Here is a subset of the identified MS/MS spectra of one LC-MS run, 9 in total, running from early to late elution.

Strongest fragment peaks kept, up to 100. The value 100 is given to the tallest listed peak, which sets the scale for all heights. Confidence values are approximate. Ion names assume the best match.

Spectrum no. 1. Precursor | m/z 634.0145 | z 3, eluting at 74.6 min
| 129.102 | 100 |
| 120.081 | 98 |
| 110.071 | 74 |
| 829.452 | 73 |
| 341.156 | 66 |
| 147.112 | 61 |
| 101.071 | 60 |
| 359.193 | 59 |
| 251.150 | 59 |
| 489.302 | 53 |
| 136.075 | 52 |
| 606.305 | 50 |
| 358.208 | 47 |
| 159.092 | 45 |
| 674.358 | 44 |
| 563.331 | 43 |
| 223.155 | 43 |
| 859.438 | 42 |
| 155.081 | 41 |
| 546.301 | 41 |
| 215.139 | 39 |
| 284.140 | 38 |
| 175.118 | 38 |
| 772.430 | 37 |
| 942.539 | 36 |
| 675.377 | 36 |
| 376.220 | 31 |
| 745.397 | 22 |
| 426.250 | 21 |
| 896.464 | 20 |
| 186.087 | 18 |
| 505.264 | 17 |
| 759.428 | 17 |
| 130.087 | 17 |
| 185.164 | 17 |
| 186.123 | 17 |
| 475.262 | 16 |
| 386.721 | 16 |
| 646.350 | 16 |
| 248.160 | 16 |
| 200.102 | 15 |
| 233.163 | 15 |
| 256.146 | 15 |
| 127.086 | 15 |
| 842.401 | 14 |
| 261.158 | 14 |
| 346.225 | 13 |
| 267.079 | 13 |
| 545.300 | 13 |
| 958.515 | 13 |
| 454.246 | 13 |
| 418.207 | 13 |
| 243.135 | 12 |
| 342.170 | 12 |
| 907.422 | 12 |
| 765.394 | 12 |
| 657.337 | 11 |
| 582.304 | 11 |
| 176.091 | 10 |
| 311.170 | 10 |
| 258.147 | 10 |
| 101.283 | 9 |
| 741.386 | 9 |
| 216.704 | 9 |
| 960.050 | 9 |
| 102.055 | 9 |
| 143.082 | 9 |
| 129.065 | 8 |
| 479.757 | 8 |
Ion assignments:
101.071  immonium Q
120.081  b2-H2O²⁺
127.086  internal-GP-CO
129.102  y1-H2O
130.087  y1-NH3
143.082  internal-AA
147.112  y1
155.081  internal-GP
159.092  immonium W
186.087  internal-AN
200.102  internal-AQ
248.160  y2
284.140  internal-PW
341.156  internal-GPW
358.208  y3-H2O
359.193  y3-NH3
376.220  y3
386.721  y6²⁺
418.207  internal-QFAA
454.246  internal-IGPW
475.262  b4
479.757  b9²⁺
489.302  y4
546.301  b5
657.337  b6-NH3
674.358  b6
675.377  y5
745.397  b7
772.430  y6
829.452  y7
859.438  b8
942.539  y8
958.515  b9
Best match: KQFAAQANVIGPWIQTK [almost certain, 99%]

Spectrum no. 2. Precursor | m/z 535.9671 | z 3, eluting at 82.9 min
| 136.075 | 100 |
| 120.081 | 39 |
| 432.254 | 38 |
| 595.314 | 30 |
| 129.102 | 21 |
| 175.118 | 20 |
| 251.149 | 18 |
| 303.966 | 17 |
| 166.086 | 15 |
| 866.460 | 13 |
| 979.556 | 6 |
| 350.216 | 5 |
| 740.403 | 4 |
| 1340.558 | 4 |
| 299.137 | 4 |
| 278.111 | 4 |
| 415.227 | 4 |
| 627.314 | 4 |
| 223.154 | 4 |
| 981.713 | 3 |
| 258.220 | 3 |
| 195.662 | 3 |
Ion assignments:
136.075  immonium Y
175.118  y1
223.154  internal-LH-CO
251.149  internal-LH
278.111  b3
350.216  internal-VLH
415.227  y4-NH3
432.254  y4
595.314  y5
627.314  b6
740.403  b7
866.460  y8
979.556  y9
Best match: GGYVLHIGTIYGSLR [highly likely, 90%]

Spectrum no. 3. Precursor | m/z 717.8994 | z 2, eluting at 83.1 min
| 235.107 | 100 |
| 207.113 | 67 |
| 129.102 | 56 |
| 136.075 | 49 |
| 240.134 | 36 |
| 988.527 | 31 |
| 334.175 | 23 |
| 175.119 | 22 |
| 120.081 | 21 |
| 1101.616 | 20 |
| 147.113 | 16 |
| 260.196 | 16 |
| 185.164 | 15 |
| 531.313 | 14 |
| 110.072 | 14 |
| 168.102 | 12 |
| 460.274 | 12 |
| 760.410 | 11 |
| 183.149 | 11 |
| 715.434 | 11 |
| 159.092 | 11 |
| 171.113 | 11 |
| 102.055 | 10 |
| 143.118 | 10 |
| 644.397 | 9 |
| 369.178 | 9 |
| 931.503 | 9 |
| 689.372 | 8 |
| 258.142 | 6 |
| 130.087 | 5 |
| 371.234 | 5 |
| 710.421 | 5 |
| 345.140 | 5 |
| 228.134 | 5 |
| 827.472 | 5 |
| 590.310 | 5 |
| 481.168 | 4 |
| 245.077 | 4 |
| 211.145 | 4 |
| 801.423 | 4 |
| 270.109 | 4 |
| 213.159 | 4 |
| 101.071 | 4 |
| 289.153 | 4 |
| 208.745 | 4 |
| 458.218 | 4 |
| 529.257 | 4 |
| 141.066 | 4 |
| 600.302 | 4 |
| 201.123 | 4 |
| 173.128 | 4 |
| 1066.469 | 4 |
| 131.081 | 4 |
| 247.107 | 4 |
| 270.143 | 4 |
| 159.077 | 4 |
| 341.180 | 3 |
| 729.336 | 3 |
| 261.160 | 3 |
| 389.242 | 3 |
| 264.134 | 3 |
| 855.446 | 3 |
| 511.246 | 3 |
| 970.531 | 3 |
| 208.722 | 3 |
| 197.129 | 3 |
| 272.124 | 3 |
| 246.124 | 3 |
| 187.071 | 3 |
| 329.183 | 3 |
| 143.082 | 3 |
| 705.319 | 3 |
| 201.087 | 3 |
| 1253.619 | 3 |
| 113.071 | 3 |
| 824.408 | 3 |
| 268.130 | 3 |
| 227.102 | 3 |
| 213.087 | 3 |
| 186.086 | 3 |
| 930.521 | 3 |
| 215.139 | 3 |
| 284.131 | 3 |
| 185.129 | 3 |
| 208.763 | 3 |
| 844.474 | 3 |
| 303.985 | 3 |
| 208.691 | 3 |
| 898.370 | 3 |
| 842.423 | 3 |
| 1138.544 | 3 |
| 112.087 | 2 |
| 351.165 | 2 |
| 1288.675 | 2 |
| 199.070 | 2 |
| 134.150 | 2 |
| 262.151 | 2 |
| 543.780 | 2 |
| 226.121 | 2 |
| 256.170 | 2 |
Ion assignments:
102.055  immonium E
129.102  y1-H2O
130.087  y1-NH3
136.075  immonium Y
143.082  internal-AA
143.118  internal-LG-CO
147.113  y1
171.113  internal-LG
185.129  internal-AL
185.164  internal-VL-CO
201.087  internal-EA
207.113  a2
213.159  internal-VL
235.107  b2
240.134  internal-LGS-H2O
258.142  internal-LGS
260.196  y2
272.124  internal-AAE
334.175  b3
345.140  internal-GSEA
389.242  y3
460.274  y4
531.313  y5
644.397  y6
715.434  y7
844.474  y8
931.503  y9
988.527  y10
1101.616  y11
1288.675  b13
Best match: AYVLGSEALAAELK [almost certain, 99%]

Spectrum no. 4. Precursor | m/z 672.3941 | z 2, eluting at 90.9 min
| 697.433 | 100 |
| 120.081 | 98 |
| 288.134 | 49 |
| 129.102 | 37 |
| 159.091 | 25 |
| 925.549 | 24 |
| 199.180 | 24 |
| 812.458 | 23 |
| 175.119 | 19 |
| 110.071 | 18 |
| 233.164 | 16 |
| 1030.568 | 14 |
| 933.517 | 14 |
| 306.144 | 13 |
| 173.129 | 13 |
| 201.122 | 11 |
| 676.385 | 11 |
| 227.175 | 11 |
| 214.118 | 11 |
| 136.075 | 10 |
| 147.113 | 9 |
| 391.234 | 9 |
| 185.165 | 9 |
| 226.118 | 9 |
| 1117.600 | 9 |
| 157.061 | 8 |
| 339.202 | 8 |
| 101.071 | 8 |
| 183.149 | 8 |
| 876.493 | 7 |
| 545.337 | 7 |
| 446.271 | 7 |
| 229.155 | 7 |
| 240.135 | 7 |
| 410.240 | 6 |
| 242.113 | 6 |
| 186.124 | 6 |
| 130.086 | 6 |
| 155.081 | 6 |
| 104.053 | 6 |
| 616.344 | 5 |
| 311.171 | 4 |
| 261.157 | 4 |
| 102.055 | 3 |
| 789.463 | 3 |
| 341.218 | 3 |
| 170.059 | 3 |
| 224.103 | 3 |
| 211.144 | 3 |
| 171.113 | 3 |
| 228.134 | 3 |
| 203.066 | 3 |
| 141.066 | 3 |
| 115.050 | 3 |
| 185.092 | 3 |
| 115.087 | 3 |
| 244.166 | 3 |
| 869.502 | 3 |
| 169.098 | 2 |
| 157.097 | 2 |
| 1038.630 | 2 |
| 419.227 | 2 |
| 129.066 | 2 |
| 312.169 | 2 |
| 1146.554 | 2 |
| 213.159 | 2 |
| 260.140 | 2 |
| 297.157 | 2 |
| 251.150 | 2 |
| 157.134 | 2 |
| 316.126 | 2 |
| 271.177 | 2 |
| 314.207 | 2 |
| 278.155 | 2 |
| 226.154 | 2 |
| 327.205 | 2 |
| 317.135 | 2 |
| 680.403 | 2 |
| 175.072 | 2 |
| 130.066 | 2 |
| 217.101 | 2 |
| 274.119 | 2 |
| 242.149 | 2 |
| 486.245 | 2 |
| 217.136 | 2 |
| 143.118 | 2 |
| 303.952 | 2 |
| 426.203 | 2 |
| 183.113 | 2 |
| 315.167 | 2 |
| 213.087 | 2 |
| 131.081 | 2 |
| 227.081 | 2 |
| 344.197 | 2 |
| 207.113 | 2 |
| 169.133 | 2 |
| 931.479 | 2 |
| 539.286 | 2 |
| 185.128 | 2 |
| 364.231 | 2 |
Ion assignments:
104.053  immonium M
175.119  y1
199.180  a2
227.175  b2
314.207  b3
446.271  y4
545.337  y5
676.385  y6
789.463  y7
876.493  y8
933.517  y9
1030.568  y10
1117.600  y11
Best match: LLSPGSLMVLSAR [almost certain, 99%]

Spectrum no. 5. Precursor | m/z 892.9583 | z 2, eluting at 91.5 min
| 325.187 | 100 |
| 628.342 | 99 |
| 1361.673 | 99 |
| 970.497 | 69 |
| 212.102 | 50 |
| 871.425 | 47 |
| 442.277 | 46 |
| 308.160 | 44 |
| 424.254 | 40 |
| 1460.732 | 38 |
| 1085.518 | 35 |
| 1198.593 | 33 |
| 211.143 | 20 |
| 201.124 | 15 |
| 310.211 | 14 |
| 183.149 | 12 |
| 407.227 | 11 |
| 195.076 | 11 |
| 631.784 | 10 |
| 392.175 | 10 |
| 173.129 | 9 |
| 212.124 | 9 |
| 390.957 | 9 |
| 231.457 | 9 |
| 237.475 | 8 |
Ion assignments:
183.149  internal-PL-CO
195.076  b2-NH3
211.143  internal-PL
212.102  b2
308.160  b3-NH3
310.211  internal-PLV
325.187  b3
407.227  b4-NH3
424.254  b4
442.277  y4
628.342  y6
871.425  y9
970.497  y10
1085.518  y11
1198.593  y12
1361.673  y13
1460.732  y14
Best match: NPLVYLDVGADGEPLGR [almost certain, 99%]

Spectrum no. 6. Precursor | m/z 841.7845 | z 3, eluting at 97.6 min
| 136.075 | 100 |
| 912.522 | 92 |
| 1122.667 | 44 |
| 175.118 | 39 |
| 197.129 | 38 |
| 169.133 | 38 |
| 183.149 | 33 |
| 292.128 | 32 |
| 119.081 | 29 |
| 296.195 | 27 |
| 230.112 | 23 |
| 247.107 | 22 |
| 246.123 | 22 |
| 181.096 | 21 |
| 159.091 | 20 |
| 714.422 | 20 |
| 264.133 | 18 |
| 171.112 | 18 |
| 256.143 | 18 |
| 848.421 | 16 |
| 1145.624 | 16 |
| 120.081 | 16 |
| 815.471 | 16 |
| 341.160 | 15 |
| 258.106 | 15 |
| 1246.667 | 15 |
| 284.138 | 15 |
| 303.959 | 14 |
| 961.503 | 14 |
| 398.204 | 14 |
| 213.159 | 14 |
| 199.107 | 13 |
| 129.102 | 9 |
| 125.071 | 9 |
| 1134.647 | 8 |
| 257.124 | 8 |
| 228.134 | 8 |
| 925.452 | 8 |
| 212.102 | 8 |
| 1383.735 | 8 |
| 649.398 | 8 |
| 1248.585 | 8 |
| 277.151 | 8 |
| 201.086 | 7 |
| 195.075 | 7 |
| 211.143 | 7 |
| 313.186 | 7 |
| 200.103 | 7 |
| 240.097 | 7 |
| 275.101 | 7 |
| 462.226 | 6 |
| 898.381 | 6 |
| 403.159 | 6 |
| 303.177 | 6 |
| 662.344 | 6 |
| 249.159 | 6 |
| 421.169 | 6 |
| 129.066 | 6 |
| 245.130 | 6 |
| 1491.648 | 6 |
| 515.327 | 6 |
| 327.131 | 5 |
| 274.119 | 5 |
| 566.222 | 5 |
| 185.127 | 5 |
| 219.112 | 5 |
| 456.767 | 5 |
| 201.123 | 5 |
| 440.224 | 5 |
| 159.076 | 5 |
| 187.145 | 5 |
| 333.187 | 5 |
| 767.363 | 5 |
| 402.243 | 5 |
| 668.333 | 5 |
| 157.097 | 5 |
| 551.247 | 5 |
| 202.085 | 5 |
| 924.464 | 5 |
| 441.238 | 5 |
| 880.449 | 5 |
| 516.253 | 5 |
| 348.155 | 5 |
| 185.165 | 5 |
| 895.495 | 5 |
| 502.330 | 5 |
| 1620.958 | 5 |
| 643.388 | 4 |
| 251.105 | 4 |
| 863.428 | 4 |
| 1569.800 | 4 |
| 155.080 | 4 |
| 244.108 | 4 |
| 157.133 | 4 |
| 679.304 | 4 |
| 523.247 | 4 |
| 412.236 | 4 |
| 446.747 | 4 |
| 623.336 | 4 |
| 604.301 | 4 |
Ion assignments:
159.091  immonium W
175.118  y1
212.102  b2-H2O
230.112  b2
333.187  y3
462.226  y4
662.344  y6
848.421  y7
961.503  y8
1145.624  y10
1246.667  y11
1383.735  y12
1569.800  y14
Best match: TQPVVLGTASADHTALLWSIETGR [highly likely, 90%]

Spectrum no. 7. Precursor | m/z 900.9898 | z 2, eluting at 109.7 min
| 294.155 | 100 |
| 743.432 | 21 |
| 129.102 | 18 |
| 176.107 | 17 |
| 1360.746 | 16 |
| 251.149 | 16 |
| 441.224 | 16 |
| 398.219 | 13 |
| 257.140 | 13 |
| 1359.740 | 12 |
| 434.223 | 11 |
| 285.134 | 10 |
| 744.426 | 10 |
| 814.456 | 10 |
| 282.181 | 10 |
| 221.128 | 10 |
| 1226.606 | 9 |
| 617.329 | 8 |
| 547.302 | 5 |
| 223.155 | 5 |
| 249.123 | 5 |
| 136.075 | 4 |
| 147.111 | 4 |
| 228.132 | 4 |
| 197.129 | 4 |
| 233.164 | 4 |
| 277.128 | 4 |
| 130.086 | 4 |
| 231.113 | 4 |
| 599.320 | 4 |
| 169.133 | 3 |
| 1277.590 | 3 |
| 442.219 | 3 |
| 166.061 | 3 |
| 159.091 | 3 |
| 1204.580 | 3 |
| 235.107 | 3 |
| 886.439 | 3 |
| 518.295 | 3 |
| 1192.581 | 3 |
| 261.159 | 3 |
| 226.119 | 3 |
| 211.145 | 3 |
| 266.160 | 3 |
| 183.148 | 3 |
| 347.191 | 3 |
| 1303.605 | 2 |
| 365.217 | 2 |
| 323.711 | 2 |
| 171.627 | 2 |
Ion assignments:
129.102  y1-H2O
130.086  y1-NH3
136.075  immonium Y
147.111  y1
223.155  a2
251.149  b2
347.191  y3
398.219  b3
434.223  y4
743.432  y7
Best match: IHFPLVTYSPIVSAEK [highly likely, 90%]

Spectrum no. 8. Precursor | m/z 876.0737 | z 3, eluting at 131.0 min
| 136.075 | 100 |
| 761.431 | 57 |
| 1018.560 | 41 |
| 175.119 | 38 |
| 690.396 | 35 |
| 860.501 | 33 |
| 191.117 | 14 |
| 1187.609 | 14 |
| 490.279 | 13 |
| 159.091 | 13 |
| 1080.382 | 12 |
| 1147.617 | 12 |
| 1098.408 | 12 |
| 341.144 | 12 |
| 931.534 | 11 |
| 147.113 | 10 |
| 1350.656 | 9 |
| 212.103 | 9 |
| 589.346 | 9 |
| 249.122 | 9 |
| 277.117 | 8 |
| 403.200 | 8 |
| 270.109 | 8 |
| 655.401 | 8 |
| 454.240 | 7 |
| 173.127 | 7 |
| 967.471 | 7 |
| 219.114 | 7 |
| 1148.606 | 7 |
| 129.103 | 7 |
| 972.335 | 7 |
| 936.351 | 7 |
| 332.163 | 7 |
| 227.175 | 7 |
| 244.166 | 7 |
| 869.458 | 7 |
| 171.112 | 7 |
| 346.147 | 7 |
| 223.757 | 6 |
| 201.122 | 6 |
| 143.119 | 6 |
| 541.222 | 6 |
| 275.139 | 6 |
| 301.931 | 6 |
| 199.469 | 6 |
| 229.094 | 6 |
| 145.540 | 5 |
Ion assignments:
136.075  immonium Y
143.119  internal-AV-CO
171.112  internal-AV
173.127  internal-TV-CO
175.119  y1
191.117  internal-AF-CO
201.122  internal-TV
219.114  internal-AF
249.122  internal-FE-CO
277.117  internal-FE
332.163  internal-TVM
403.200  internal-ATVM
490.279  y4
589.346  y5
690.396  y6
761.431  y7
860.501  y8
931.534  y9
936.351  b8-H2O
1018.560  y10
1098.408  b10
1147.617  y11
Best match: YNYHSDSSGSYAFESAVATVMALR [highly likely, 90%]

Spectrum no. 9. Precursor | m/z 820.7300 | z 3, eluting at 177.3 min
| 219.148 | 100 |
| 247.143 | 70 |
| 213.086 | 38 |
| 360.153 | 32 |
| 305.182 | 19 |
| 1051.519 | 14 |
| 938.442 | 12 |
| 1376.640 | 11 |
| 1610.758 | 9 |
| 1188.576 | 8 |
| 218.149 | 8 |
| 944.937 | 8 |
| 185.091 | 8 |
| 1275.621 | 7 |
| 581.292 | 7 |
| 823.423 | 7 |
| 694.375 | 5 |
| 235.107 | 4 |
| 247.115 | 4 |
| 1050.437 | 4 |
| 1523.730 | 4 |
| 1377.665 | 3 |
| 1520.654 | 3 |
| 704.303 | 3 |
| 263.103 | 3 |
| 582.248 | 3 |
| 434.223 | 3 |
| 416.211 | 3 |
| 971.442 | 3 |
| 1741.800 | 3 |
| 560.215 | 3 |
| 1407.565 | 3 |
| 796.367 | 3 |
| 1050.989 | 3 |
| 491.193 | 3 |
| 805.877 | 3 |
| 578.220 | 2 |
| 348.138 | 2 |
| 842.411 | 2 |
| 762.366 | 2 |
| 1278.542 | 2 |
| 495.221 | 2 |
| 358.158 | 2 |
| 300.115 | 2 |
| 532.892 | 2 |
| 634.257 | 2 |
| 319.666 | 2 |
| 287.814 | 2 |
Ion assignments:
185.091  internal-PD-CO
213.086  internal-PD
218.149  y2
219.148  a2
235.107  internal-SF
247.143  b2
263.103  internal-DF
305.182  y3
358.158  internal-IDE
360.153  internal-PDF
416.211  y4-H2O
434.223  y4
491.193  internal-PDFM
495.221  internal-HIDE
581.292  y5
694.375  y6
762.366  y13²⁺
805.877  y14²⁺
823.423  y7
938.442  y8
944.937  y16²⁺
1050.989  y18²⁺
1051.519  y9
1188.576  y10
1275.621  y11
1523.730  y13
1610.758  y14
1741.800  y15
Best match: FVIPDFMSFTSHIDELFESAK [almost certain, 99%]

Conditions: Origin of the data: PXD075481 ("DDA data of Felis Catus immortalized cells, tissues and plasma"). Species: Felis catus. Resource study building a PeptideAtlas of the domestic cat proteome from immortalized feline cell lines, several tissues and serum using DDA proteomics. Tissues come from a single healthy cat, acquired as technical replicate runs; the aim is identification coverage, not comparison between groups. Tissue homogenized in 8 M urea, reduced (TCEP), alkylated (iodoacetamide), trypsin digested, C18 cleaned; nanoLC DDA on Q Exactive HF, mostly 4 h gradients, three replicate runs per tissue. Sample details: material: brain tissue; health: healthy. Proteolysis was carried out with trypsin. Acquisition: HCD on Q Exactive HF.